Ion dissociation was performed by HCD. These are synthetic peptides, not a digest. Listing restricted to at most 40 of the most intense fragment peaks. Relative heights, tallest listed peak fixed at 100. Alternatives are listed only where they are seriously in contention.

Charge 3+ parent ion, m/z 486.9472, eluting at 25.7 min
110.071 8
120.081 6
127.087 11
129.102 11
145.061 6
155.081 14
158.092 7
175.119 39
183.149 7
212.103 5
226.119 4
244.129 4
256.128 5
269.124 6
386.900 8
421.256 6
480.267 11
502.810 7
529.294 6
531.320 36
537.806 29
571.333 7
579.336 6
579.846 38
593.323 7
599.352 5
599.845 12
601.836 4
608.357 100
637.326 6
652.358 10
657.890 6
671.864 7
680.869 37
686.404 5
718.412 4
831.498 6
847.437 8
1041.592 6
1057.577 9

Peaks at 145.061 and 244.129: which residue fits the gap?
Delta = 99.068; match: valine (V) (residue mass 99.068).

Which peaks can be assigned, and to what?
{"y1": 175.12, "y4": 480.27, "y5": 579.34, "y9++": 502.81, "y10++": 531.32, "y11++": 579.85, "y12++": 608.36, "y13++": 657.89, "y14++": 686.40, "b2": 145.06, "b3": 244.13, "y1-NH3": 158.09, "y6-NH3": 718.41, "y7-NH3": 831.50, "y11-NH3++": 571.33, "y12-NH3++": 599.85, "b3-H2O": 226.12, "GP-CO internal": 127.09, "GP internal": 155.08, "GPG internal": 212.10, "GPGG internal": 269.12, "imm(H)": 110.07}

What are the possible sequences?
SGVGPGGVIRVPAHR
Estimated confidence: almost certain, 99%
Competing matches: nothing close

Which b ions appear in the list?
b2 and b3.

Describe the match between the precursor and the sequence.
theoretical_mz=486.9478; error=-1.2 ppm.

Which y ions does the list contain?
y1, y4, y5, y9, y10, y11, y12, y13 and y14.